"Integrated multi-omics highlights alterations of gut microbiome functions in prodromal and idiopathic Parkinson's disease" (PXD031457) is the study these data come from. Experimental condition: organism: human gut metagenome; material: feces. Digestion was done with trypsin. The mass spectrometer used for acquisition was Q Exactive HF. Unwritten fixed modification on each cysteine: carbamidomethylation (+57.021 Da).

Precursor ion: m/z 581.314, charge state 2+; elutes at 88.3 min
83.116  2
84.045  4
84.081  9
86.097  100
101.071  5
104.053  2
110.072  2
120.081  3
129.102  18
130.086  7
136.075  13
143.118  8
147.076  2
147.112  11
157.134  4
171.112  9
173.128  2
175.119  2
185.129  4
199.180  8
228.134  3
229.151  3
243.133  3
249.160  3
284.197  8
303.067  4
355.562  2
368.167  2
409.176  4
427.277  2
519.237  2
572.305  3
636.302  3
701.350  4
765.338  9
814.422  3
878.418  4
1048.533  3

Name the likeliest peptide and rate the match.
1. IGIIENLM(+15.99)DK [99%]

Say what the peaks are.
imm E-H2O = 84.045, imm K-NH3 = 84.081, imm L/I = 86.097, imm M = 104.053, y1-H2O = 129.102, y1-NH3 = 130.086, a2 = 143.118, y1 = 147.112, b2 = 171.112, int NL = 228.134, int IE = 243.133, b3 = 284.197, y3 = 409.176, precursor-H2O²⁺ = 572.305, y5 = 636.302, y6-CH4SO = 701.350, y6 = 765.338, y7-CH4SO = 814.422, y7 = 878.418, y9 = 1048.533

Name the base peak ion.
mz=86.097; ion=imm L/I; description=the immonium ion of leucine or isoleucine

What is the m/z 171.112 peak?
The m/z 171.112 peak is b2, meaning the first 2 residues (IG), charge 1+.